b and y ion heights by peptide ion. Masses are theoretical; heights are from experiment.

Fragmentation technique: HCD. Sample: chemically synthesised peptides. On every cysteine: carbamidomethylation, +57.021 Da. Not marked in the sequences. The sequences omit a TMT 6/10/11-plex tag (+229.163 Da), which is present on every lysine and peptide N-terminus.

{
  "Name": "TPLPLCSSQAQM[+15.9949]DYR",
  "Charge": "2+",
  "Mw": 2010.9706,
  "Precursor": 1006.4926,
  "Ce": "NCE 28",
  "ms2": [[175.119, 23.4, "y1"], [331.218, 100.0, "b1"], [338.182, 100.0, "y2"], [428.271, 4.3, "b2"], [453.209, 4.3, "y3"], [541.355, 59.6, "b3"], [736.319, 10.6, "y12^2+"], [751.492, 8.5, "b5"], [799.340, 2.1, "y6"], [841.387, 4.3, "y14^2+"], [911.522, 8.5, "b6"], [1014.431, 2.1, "y8"], [1085.586, 4.3, "b8"], [1101.463, 6.4, "y9"], [1213.645, 6.4, "b9"], [1261.494, 8.5, "y10"], [1284.682, 8.5, "b10"], [1374.578, 2.1, "y11"], [1412.740, 6.4, "b11"], [1471.630, 19.2, "y12"], [1674.803, 6.4, "b13"], [1681.767, 19.2, "y14"], [1837.866, 2.1, "b14"]]
}

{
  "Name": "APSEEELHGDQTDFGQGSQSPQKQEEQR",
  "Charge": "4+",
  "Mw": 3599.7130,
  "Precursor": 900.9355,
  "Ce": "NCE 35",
  "ms2": [[175.119, 15.0, "y1"], [301.207, 35.0, "b1"], [303.178, 22.0, "y2"], [398.260, 2.0, "b2"], [432.220, 9.0, "y3"], [485.292, 6.0, "b3"], [561.263, 6.0, "y4"], [561.785, 15.0, "b8^2+"], [590.296, 8.0, "b9^2+"], [614.335, 22.0, "b4"], [636.349, 12.0, "y8^2+"], [647.809, 21.0, "b10^2+"], [679.865, 7.0, "y9^2+"], [689.321, 7.0, "y5"], [711.839, 7.0, "b11^2+"], [743.377, 33.0, "b5"], [743.894, 3.0, "y10^2+"], [762.362, 3.0, "b12^2+"], [787.410, 5.0, "y11^2+"], [815.921, 9.0, "y12^2+"], [819.876, 14.0, "b13^2+"], [872.420, 100.0, "b6"], [872.746, 7.0, "y21^3+"], [879.950, 6.0, "y13^2+"], [893.410, 3.0, "b14^2+"], [908.461, 16.0, "y14^2+"], [910.441, 2.0, "y22^3+"], [921.921, 2.0, "b15^2+"], [981.995, 23.0, "y15^2+"], [985.504, 69.0, "b7"], [1039.509, 9.0, "y16^2+"], [1046.579, 4.0, "y6"], [1068.494, 2.0, "y26^3+"], [1090.032, 10.0, "y17^2+"], [1100.845, 3.0, "y27^3+"], [1122.563, 5.0, "b8"], [1154.062, 6.0, "y18^2+"], [1240.086, 21.0, "y20^2+"], [1271.691, 15.0, "y8"], [1294.611, 2.0, "b10"], [1308.615, 2.0, "y21^2+"], [1358.723, 7.0, "y9"], [1486.781, 3.0, "y10"], [1630.835, 3.0, "y12"]]
}

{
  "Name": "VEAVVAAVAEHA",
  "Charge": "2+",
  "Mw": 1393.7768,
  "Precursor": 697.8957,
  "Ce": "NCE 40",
  "ms2": [[227.114, 100.0, "y2"], [329.239, 25.0, "b1"], [356.156, 13.0, "y3"], [427.194, 11.0, "y4"], [458.281, 23.0, "b2"], [529.318, 49.0, "b3"], [628.387, 83.0, "b4"], [727.455, 55.0, "b5"], [798.492, 48.0, "b6"], [869.529, 39.0, "b7"], [968.598, 12.0, "b8"], [1039.635, 4.0, "b9"]]
}

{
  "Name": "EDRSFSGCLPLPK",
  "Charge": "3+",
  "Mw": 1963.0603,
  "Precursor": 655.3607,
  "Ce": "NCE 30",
  "ms2": [[237.168, 9.0, "y2^2+"], [315.674, 1.0, "b3^2+"], [342.236, 11.0, "y4^2+"], [359.213, 2.0, "b1"], [376.276, 10.0, "y1"], [398.778, 3.0, "y5^2+"], [432.724, 1.0, "b5^2+"], [473.328, 100.0, "y2"], [474.240, 7.0, "b2"], [476.240, 2.0, "b6^2+"], [504.751, 3.0, "b7^2+"], [584.766, 35.0, "b8^2+"], [586.413, 8.0, "y3"], [624.355, 1.0, "y9^2+"], [641.308, 71.0, "b9^2+"], [683.465, 64.0, "y4"], [689.835, 22.0, "b10^2+"], [745.921, 10.0, "y11^2+"], [746.377, 49.0, "b11^2+"], [796.549, 4.0, "y5"], [803.435, 6.0, "y12^2+"], [1168.525, 5.0, "b8"], [1247.702, 1.0, "y9"], [1281.609, 16.0, "b9"], [1491.746, 4.0, "b11"]]
}

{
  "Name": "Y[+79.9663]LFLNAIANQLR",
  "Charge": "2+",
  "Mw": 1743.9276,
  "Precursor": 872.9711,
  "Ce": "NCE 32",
  "ms2": [[175.119, 100.0, "y1"], [288.203, 18.0, "y2"], [393.235, 12.0, "y7^2+"], [416.262, 10.0, "y3"], [473.200, 78.0, "b1"], [530.305, 26.0, "y4"], [586.284, 48.0, "b2"], [601.342, 64.0, "y5"], [714.426, 35.0, "y6"], [733.352, 67.0, "b3"], [785.463, 39.0, "y7"], [846.436, 60.0, "b4"], [899.506, 56.0, "y8"], [960.479, 45.0, "b5"], [1012.590, 49.0, "y9"], [1031.516, 62.0, "b6"], [1144.600, 60.0, "b7"], [1159.658, 53.0, "y10"], [1215.638, 29.0, "b8"], [1272.742, 43.0, "y11"], [1329.681, 14.0, "b9"], [1570.823, 24.0, "b11"]]
}

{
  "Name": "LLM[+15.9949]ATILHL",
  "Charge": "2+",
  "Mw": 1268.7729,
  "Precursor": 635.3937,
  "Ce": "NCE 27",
  "ms2": [[269.161, 96.0, "y2"], [343.254, 4.0, "b1"], [382.245, 17.0, "y3"], [456.338, 2.0, "b2"], [495.329, 4.0, "y4"], [569.846, 100.0, "b8^2+"], [674.411, 5.0, "b4"], [775.459, 13.0, "b5"], [888.543, 36.0, "b6"], [1001.627, 89.0, "b7"]]
}

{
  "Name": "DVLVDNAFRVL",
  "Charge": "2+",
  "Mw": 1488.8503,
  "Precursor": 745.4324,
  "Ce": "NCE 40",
  "ms2": [[132.102, 2.0, "y1"], [231.170, 9.0, "y2"], [345.197, 100.0, "b1"], [387.271, 8.0, "y3"], [444.266, 52.0, "b2"], [534.340, 6.0, "y4"], [557.350, 66.0, "b3"], [605.377, 6.0, "y5"], [630.351, 15.0, "b9^2+"], [656.418, 33.0, "b4"], [679.885, 1.0, "b10^2+"], [719.420, 70.0, "y6"], [771.445, 59.0, "b5"], [834.447, 7.0, "y7"], [885.488, 23.0, "b6"], [933.515, 11.0, "y8"], [956.525, 16.0, "b7"], [1046.599, 9.0, "y9"], [1103.593, 5.0, "b8"], [1145.668, 18.0, "y10"]]
}

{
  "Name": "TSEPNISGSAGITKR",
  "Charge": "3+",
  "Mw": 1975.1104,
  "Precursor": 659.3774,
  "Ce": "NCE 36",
  "ms2": [[175.119, 32.0, "y1"], [266.692, 3.0, "y2^2+"], [317.216, 2.0, "y3^2+"], [331.218, 17.0, "b1"], [373.758, 3.0, "y4^2+"], [402.269, 6.0, "y5^2+"], [418.250, 11.0, "b2"], [437.787, 6.0, "y6^2+"], [481.303, 5.0, "y7^2+"], [509.814, 9.0, "y8^2+"], [532.377, 2.0, "y2"], [547.292, 80.0, "b3"], [553.330, 17.0, "y9^2+"], [609.872, 9.0, "y10^2+"], [644.345, 9.0, "b4"], [666.893, 4.0, "y11^2+"], [715.420, 100.0, "y12^2+"], [746.509, 2.0, "y4"], [758.388, 75.0, "b5"], [779.941, 7.0, "y13^2+"], [803.530, 15.0, "y5"], [823.457, 29.0, "y14^2+"], [871.472, 17.0, "b6"], [901.507, 32.0, "b14^2+"], [958.504, 7.0, "b7"], [961.599, 7.0, "y7"], [1015.526, 5.0, "b8"], [1018.621, 21.0, "y8"], [1102.558, 4.0, "b9"], [1105.653, 43.0, "y9"], [1173.595, 3.0, "b10"], [1218.737, 4.0, "y10"], [1230.616, 5.0, "b11"], [1332.780, 3.0, "y11"], [1343.700, 2.0, "b12"], [1429.832, 9.0, "y12"], [1645.907, 1.0, "y14"]]
}

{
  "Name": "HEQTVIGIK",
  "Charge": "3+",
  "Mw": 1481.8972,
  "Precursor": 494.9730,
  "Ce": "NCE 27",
  "ms2": [[245.184, 2.0, "y2^2+"], [312.669, 16.0, "b3^2+"], [330.236, 7.0, "y4^2+"], [363.193, 63.0, "b4^2+"], [367.229, 4.0, "b1"], [376.276, 37.0, "y1"], [412.727, 36.0, "b5^2+"], [469.269, 6.0, "b6^2+"], [489.360, 19.0, "y2"], [494.324, 8.0, "y7^2+"], [496.272, 6.0, "b2"], [497.780, 9.0, "b7^2+"], [546.381, 100.0, "y3"], [624.330, 6.0, "b3"], [659.465, 57.0, "y4"], [725.378, 14.0, "b4"], [758.534, 4.0, "y5"], [824.446, 20.0, "b5"], [859.581, 2.0, "y6"], [937.530, 2.0, "b6"], [994.552, 3.0, "b7"]]
}

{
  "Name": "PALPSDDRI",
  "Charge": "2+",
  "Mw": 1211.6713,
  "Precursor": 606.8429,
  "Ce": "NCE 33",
  "ms2": [[288.203, 42.8, "y2"], [398.260, 33.3, "b2"], [403.230, 100.0, "y3"], [511.344, 61.9, "b3"], [541.296, 23.8, "b8^2+"], [702.342, 19.0, "y6"], [810.456, 76.2, "b6"], [815.426, 4.8, "y7"], [925.483, 19.0, "b7"]]
}

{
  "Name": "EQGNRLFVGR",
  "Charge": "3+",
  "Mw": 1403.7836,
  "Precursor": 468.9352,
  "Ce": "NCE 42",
  "ms2": [[175.119, 80.0, "y1"], [232.140, 48.0, "y2"], [239.642, 1.0, "y4^2+"], [331.209, 68.0, "y3"], [359.213, 53.0, "b1"], [374.235, 6.0, "y6^2+"], [407.722, 64.0, "b5^2+"], [431.256, 3.0, "y7^2+"], [459.767, 10.0, "y8^2+"], [464.264, 24.0, "b6^2+"], [478.277, 100.0, "y4"], [487.271, 34.0, "b2"], [523.796, 73.0, "y9^2+"], [537.798, 30.0, "b7^2+"], [544.293, 27.0, "b3"], [587.333, 6.0, "b8^2+"], [591.361, 54.0, "y5"], [615.843, 12.0, "b9^2+"], [658.336, 22.0, "b4"], [1046.585, 1.0, "y9"]]
}

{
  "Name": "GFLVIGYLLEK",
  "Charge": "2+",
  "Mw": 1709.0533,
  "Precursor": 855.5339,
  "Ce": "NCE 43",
  "ms2": [[287.192, 39.0, "b1"], [376.276, 33.0, "y1"], [434.260, 87.0, "b2"], [505.318, 20.0, "y2"], [547.344, 100.0, "b3"], [618.402, 33.0, "y3"], [646.413, 61.0, "b4"], [731.486, 12.0, "y4"], [759.497, 15.0, "b5"], [816.518, 23.0, "b6"], [894.550, 3.0, "y5"], [951.571, 18.0, "y6"], [979.581, 9.0, "b7"], [1064.655, 6.0, "y7"], [1092.666, 3.0, "b8"], [1163.724, 2.0, "y8"]]
}